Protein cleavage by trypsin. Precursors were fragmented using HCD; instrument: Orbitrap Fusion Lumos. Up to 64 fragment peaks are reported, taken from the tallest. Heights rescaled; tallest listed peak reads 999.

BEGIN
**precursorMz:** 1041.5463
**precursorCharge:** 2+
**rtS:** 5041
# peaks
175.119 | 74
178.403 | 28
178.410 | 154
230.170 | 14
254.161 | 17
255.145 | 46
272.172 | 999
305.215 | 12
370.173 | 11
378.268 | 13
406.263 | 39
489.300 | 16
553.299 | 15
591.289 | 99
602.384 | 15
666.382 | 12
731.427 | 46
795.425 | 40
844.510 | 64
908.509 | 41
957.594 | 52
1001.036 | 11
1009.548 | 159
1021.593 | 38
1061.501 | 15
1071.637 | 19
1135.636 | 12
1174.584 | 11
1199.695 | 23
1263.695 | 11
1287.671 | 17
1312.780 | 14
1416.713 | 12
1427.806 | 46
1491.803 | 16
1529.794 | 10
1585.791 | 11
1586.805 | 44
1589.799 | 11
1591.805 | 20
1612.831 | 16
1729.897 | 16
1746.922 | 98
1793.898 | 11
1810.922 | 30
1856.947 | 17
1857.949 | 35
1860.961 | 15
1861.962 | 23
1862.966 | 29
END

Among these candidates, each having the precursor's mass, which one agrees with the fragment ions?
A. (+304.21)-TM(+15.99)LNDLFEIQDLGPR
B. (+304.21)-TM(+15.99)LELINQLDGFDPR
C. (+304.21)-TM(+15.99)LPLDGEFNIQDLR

B, that is, (+304.21)-TM(+15.99)LELINQLDGFDPR. Ion types: b and y; matched: 8 for A, 18 for B and 6 for C.

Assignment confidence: firm, 99%
Ions assigned:
175.119 → y1
254.161 → y2-H2O
255.145 → y2-NH3
272.172 → y2
305.215 → intact tag
370.173 → y3-NH3
378.268 → a1
406.263 → b1
489.300 → b2-CH4SO
553.299 → b2
591.289 → y5
602.384 → b3-CH4SO
666.382 → b3
731.427 → b4-CH4SO
795.425 → b4
844.510 → b5-CH4SO
908.509 → b5
957.594 → b6-CH4SO
1009.548 → precursor-CH4SO^2
1021.593 → b6
1061.501 → y9
1071.637 → b7-CH4SO
1135.636 → b7
1174.584 → y10
1199.695 → b8-CH4SO
1263.695 → b8
1287.671 → y11
1312.780 → b9-CH4SO
1416.713 → y12
1427.806 → b10-CH4SO
1491.803 → b10
1529.794 → y13
1612.831 → y14-CH4SO
1746.922 → b13-CH4SO
1793.898 → b13-NH3
1810.922 → b13